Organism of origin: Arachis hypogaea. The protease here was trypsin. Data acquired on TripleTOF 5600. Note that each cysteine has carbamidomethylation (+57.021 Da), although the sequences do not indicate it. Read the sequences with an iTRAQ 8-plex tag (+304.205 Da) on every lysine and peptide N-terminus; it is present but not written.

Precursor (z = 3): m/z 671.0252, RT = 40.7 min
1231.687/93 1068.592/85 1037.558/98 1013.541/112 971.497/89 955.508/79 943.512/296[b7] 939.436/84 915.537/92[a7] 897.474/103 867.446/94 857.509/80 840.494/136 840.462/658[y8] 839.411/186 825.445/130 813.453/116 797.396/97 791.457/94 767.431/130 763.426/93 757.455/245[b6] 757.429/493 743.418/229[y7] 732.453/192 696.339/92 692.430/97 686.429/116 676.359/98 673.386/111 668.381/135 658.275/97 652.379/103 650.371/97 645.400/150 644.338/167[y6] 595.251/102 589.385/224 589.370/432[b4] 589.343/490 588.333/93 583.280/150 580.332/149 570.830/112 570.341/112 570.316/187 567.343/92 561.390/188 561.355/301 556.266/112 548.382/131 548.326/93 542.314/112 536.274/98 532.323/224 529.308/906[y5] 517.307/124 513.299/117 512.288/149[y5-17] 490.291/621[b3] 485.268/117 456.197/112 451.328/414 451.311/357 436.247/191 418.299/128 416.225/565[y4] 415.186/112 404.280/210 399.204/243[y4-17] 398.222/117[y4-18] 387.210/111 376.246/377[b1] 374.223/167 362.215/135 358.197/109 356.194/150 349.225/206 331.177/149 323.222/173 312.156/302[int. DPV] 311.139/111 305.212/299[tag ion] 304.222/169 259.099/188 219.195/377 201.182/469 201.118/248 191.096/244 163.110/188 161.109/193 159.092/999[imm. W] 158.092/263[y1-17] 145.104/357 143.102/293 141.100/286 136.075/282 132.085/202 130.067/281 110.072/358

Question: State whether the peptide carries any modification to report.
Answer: No modifications to list.

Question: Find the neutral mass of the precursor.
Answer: First m/z − 1.00728, then × 3: 2010.054 Da.

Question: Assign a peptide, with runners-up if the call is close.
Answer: {"AGGVPAWLDPVDIPSGR": 0.99}

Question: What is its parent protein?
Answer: MYND-type domain-containing protein (Ahy_A10g051275, A0A445BC72), residues 90 to 106; number of other genes with the same peptide: 4.

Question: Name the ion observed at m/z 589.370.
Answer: m/z 589.370 is identified as b4, representing the first 4 residues (AGGV), charge 1+.

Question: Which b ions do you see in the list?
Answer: b1, b3, b4, b6 and b7.

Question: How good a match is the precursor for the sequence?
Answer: The calculated m/z equals 671.0353; accordingly, the error equals -15.1 ppm.